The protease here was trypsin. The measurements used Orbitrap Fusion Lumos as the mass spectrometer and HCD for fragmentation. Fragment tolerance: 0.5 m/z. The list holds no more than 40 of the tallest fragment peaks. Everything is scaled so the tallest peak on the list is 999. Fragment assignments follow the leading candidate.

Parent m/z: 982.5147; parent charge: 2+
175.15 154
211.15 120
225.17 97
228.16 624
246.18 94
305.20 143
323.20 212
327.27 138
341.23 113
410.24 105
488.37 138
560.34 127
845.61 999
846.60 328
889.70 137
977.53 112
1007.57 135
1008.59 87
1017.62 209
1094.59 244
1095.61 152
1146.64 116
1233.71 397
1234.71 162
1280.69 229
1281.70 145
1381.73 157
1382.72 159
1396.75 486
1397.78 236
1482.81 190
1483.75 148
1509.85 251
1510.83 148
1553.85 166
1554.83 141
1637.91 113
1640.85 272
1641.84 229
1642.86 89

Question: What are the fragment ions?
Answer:
y1 +R	175.15
y4 +ALE	488.37
y7 +PFI	845.61
y9 +GD	1017.62
y10 +E	1146.64
y11 +S	1233.71
y12 +Y	1396.75
y13 +L	1509.85
y14 +Q	1637.91
b2 +VQ	228.16
b3 +V	327.27
b2-NH3	211.15
y7 M+1	846.60
y11 M+1	1234.71
y12 M+1	1397.78
y13 M+1	1510.83

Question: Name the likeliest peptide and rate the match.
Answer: VQVQLYSEGDPFIALER
Reliability: high